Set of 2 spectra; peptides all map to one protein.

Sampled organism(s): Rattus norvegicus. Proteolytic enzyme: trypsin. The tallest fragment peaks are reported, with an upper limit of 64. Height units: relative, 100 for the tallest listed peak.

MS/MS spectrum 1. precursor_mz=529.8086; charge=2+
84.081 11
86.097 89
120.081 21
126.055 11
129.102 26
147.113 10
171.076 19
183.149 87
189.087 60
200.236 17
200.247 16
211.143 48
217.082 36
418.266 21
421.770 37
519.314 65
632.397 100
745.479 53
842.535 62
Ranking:
#1 SEPLITGTLK [almost certain]
Explained peaks: 632.397 is y6 | 86.097 is imm. L/I | 183.149 is internal PL-CO | 519.314 is y5 | 842.535 is y8 | 189.087 is a2 | 745.479 is y7 | 211.143 is internal PL | 421.770 is y8++ | 217.082 is b2 | 129.102 is y1-H2O | 418.266 is y4 | 84.081 is imm. K-NH3 | 147.113 is y1

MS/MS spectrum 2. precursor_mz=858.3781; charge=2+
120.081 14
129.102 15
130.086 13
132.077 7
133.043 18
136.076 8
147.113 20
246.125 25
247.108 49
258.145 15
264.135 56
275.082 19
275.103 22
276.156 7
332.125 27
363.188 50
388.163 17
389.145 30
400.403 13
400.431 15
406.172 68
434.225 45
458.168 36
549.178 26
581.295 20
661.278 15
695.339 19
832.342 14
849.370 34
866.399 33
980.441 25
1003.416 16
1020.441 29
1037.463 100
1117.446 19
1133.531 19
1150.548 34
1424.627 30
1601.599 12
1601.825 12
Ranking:
#1 QYGGC[Carbamidomethyl]LGNGNNFASEK [almost certain]
Explained peaks: 1037.463 is y10 | 406.172 is b4 | 264.135 is a2 | 363.188 is y3 | 434.225 is y4 | 849.370 is p-H2O++ | 1150.548 is y11 | 866.399 is y8 | 1424.627 is y14 | 389.145 is b4-NH3 | 1020.441 is y10-NH3 | 332.125 is b3-NH3 | 549.178 is b5-NH3 | 980.441 is y9 | 275.103 is b2-NH3 | 581.295 is y5 | 147.113 is y1 | 695.339 is y6 | 275.082 is internal GGC[Carbamidomethyl] | 1117.446 is b11-H2O | 1133.531 is y11-NH3 | 133.043 is imm. C(cam) | 388.163 is b4-H2O | 1003.416 is b10-H2O | 258.145 is y2-H2O | 129.102 is y1-H2O | 661.278 is b6-H2O | 120.081 is imm. F | 832.342 is b8-H2O | 130.086 is y1-NH3 | 136.076 is imm. Y | 276.156 is y2

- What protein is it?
  Protein AMBP (Ambp, Q64240).

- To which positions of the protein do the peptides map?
  SEPLITGTLK (216-225), QYGGCLGNGNNFASEK (259-274).

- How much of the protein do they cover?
  Of the 349 residues in the protein, the peptides cover 26, or 7%.